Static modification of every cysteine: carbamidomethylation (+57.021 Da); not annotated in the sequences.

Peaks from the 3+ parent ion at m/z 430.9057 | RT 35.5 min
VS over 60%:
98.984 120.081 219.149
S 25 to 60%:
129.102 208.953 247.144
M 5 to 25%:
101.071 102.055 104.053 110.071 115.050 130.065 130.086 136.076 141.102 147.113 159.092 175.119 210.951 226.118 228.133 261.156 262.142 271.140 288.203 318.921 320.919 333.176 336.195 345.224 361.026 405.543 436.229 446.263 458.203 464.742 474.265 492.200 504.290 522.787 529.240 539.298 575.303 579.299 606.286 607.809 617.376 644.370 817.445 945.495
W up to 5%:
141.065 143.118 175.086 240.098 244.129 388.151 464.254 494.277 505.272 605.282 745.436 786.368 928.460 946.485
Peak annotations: 147.11 [y1 +K] | 262.14 [y2 +D] | 333.18 [y3 +A] | 446.26 [y4 +I] | 575.30 [y5 +E] | 817.45 [y6 +K[GG]] | 945.50 [y7 +Q] | 522.79 [y8(2+) +V] | 247.14 [b2 +VF] | 474.27 [b4 +VQ] | 129.10 [y1-H2O] | 130.09 [y1-NH3] | 244.13 [y2-H2O] | 928.46 [y7-NH3] | 464.25 [y7-H2O(2+)] | 464.74 [y7-NH3(2+)] | 219.15 [a2] | 228.13 [VQ internal] | 101.07 [immonium Q] | 102.06 [immonium E] | 120.08 [immonium F]
Top hit: VFVQK[GG]EIADK
Probability: 0.99
Modifications: a diglycine remnant of ubiquitin on K5
Formula: C58H95N15O18
Error: -2.1 ppm
Explained intensity: 48%
Backbone bonds with an ion: 8 of 9
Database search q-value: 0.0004
Taxon: Mus musculus
Observed mass: 1289.695 Da

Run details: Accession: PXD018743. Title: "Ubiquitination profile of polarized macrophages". Taxonomy: Mus musculus. The sample: material: macrophages; treatment: vehicle (PBS); extract: K-ε-GG ubiquitin remnant peptide enrichment. The enzyme used for digestion was trypsin. Mass spectrometer: Q Exactive. Fragmentation method: HCD.